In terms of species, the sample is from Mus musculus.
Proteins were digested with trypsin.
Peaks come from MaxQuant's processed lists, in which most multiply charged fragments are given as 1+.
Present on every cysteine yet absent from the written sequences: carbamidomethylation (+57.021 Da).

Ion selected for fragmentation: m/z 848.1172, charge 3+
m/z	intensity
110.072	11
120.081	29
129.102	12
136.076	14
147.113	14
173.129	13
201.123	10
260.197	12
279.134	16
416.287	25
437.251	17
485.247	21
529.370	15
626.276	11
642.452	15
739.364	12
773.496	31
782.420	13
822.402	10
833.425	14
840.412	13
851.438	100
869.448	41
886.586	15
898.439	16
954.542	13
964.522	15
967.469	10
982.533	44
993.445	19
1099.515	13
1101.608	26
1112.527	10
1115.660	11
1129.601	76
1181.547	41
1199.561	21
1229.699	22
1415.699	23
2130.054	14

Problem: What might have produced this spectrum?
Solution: SIVHPSYNSNTLNNDIMLIK(fo)LK
Posterior probability: 90%

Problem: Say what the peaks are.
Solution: imm(H) (110.072), y1-H2O (129.102), imm(Y) (136.076), y1 (147.113), a2 (173.129), b2 (201.123), y2 (260.197), y3 (416.287), b4 (437.251), y4 (529.370), y5 (642.452), y6 (773.496), y7 (886.586), b8 (898.439), b9-H2O (967.469), b10 (1099.515), y10 (1229.699)

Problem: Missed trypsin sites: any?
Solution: No, none.

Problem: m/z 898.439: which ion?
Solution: At m/z 898.439: b8, corresponding to the first 8 residues (SIVHPSYN), charge 1+.

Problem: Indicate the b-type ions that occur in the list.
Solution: b2, b4, b8 and b10.

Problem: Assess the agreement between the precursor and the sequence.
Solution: Taking 848.1160 as the calculated m/z, the error equals +1.4 ppm.